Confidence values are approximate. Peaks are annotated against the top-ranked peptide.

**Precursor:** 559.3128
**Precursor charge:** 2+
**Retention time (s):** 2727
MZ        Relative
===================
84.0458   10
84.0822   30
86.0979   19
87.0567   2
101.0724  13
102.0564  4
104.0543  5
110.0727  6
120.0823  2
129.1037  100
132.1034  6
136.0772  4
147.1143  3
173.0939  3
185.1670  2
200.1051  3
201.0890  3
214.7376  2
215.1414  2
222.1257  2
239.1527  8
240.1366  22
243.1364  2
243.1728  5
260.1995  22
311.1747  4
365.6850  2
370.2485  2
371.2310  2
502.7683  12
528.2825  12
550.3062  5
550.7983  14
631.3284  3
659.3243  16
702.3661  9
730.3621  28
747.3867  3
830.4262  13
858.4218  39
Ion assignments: 132.1034 = y1 +L, 260.1995 = y2 +K, 528.2825 = b4, 659.3243 = b5 +M, 730.3621 = b6 +A, 365.6850 = b6²⁺, 858.4218 = b7 +Q, 243.1728 = y2-NH3, 370.2485 = y3-H2O, 631.3284 = a5, 702.3661 = a6, 830.4262 = a7, 550.3062 = precursor-H2O²⁺, 550.7983 = precursor-NH3²⁺, 200.1051 = AQ internal, 215.1414 = EI-CO internal, 243.1364 = EI internal, 84.0458 = imm E-H2O, 84.0822 = imm K-NH3, 86.0979 = imm L/I, 101.0724 = imm Q, 102.0564 = imm E, 104.0543 = imm M
Potential peptides:
#1 REIEMAQKL, probability 0.99
Modifications: none
Precursor error: +13.3 ppm
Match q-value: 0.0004
From protein: Focal adhesion kinase 1 (PTK2, Q05397)
Protein's organism: Homo sapiens

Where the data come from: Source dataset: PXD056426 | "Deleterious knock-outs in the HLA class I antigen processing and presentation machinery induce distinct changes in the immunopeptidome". The specimen is from Homo sapiens. Experimental condition: strain: HAP1; material: cultured cells; extract: HLA class I immunopeptides (W6/32 immunoprecipitation). Prep note: protease digestion skipped. MS instrument: Q Exactive HF | fragmentation: HCD.